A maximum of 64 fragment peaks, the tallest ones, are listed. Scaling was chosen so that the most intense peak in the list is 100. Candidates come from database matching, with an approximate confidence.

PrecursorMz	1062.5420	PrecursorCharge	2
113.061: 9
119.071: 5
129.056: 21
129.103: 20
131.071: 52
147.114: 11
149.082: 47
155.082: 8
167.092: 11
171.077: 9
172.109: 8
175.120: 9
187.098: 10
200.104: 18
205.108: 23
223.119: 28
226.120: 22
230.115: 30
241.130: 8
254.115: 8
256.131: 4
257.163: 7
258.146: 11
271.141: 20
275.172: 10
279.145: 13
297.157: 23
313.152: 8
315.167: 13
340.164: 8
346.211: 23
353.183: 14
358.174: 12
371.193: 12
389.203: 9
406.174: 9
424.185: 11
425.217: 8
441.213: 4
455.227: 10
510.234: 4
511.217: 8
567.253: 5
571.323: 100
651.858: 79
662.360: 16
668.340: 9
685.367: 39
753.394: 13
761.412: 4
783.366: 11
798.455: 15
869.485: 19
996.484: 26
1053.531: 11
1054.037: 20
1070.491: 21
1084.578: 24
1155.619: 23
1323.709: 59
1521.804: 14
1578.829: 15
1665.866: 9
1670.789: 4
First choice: QAASTSGPTPAASQALNPQAQK
Probability: 98%
PTMs: none
Formula: C88H146N28O33
Matched intensity: 59%
Bond coverage: 16 of 21
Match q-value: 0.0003
Protein match: CREB-binding protein (CREBBP, Q92793)
Location: 136-157
Observed mass: 2123.069 Da
Interpreted peaks: y1-H2O+ (129.103), y1+ (147.114), internal-GP (155.082), a2+ (172.109), b2+ (200.104), internal-PQ (226.120), internal-AAS (230.115), b3-NH3+ (254.115), internal-GPT (256.131), y2-H2O+ (257.163), y2-NH3+ (258.146), b3+ (271.141), y2+ (275.172), internal-PQA (297.157), b4-H2O+ (340.164), y3+ (346.211), internal-GPTP (353.183), b4+ (358.174), internal-PQAQ (425.217), b5-H2O+ (441.213), internal-PAASQ (455.227), y5+ (571.323), y13++ (662.360), y6-NH3+ (668.340), y6+ (685.367), y15++ (761.412), b9-H2O+ (783.366), y7+ (798.455), y8+ (869.485), prec-H2O++ (1053.531), prec-NH3++ (1054.037), y10+ (1084.578), y11+ (1155.619), y13+ (1323.709), y15+ (1521.804), y16+ (1578.829), y17+ (1665.866)

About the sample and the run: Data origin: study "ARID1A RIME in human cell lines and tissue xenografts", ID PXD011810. Sample from Homo sapiens. Recorded for this sample: treatment: BRG1 immunoprecipitation; extract: chromatin-bound proteins (RIME); method: Q Exactive HF, data-dependent MS2, label-free. The enzyme used for digestion was trypsin. Frag. method: HCD.